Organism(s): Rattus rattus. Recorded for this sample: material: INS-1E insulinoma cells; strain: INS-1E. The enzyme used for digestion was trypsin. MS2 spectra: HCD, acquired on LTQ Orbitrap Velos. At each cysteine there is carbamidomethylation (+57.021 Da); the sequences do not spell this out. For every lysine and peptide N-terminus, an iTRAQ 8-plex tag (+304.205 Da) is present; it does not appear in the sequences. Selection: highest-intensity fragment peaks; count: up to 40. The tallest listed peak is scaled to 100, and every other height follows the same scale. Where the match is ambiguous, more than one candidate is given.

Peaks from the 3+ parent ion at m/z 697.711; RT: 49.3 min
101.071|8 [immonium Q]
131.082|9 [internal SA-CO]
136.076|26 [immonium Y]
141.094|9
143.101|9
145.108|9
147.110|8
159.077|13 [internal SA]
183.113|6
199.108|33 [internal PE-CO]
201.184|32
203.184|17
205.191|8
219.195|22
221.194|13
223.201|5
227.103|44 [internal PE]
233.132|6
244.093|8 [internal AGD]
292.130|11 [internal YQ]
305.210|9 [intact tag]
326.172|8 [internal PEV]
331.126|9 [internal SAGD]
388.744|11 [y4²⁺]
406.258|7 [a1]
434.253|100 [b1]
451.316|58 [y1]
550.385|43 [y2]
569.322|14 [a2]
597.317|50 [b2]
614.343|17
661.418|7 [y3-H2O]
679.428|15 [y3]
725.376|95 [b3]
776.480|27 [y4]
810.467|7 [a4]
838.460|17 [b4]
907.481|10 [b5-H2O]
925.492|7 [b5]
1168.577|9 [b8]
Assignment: EYQISAGDFPEVK (very strong, 99%)
Chemical formula: C81[13C]14H147N21[15N]2O29 | Monoisotopic mass: 2090.1145 Da | Intensity explained: 80% | Cleavages seen: 10 of 12 | From protein: EH-domain containing 4 (Ehd4, Q8R3Z7) | Location: 356-368 | Neutral mass: 2090.111 Da | Residues the ladder does not order: A6-D8